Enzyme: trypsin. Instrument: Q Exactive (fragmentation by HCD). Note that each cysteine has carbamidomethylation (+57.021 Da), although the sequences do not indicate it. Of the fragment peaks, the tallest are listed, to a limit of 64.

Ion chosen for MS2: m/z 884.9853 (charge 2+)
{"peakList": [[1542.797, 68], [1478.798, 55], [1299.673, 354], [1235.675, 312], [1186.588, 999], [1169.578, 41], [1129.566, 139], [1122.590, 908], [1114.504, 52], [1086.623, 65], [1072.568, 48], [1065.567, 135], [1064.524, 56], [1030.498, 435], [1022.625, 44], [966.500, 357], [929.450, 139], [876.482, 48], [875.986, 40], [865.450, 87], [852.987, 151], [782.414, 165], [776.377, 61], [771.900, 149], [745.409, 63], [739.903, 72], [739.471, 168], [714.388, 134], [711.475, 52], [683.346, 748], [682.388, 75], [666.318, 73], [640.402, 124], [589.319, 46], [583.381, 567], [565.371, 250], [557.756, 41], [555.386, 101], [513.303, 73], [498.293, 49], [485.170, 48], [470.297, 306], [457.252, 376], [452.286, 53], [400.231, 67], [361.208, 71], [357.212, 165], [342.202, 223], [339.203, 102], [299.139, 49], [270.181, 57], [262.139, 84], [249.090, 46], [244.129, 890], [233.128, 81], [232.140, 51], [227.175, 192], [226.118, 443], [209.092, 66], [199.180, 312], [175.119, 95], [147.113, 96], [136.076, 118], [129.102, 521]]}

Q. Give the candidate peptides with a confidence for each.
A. LIDKIGVTM(+15.99)VPEGPAGR
Certainty: 99%
Next best: none close

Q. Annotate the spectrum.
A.
y_1: 175.119
a_2: 199.180
GPA internal: 226.118
b_2: 227.175
y_2: 232.140
DK internal: 244.129
TM(+15.99) internal: 249.090
IGV internal: 270.181
b_3: 342.202
IDK internal: 357.212
y_4: 400.231
b_4-H2O: 452.286
y_5: 457.252
b_4: 470.297
a_5: 555.386
b_5-H2O: 565.371
b_5: 583.381
b_6: 640.402
y_7-NH3: 666.318
y_14-CH4SO++: 682.388
y_7: 683.346
a_7: 711.475
y_14++: 714.388
b_7: 739.471
y_15-CH4SO++: 739.903
y_15++: 771.900
y_8: 782.414
precursor-CH4SO++: 852.987
y_9-CH4SO: 865.450
precursor-H2O++: 875.986
precursor-H2O++ 13C: 876.482
y_9: 929.450
y_10-CH4SO: 966.500
b_10-CH4SO: 1022.625
y_10: 1030.498
y_11-CH4SO: 1065.567
b_10: 1086.623
y_12-CH4SO: 1122.590
y_11: 1129.566
y_12: 1186.588
y_13-CH4SO: 1235.675
y_13: 1299.673
y_15-CH4SO: 1478.798
y_15: 1542.797

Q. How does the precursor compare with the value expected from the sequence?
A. That is an error of +0.4 ppm, since the calculated m/z is 884.9849.

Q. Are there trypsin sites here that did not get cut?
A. Yes; the enzyme missed 1, after K4.

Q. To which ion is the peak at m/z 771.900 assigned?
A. m/z 771.900 is identified as y_15++, representing the last 15 residues (DKIGVTMVPEGPAGR), charge 2+.

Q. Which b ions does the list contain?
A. b2, b3, b4, b5, b6, b7 and b10.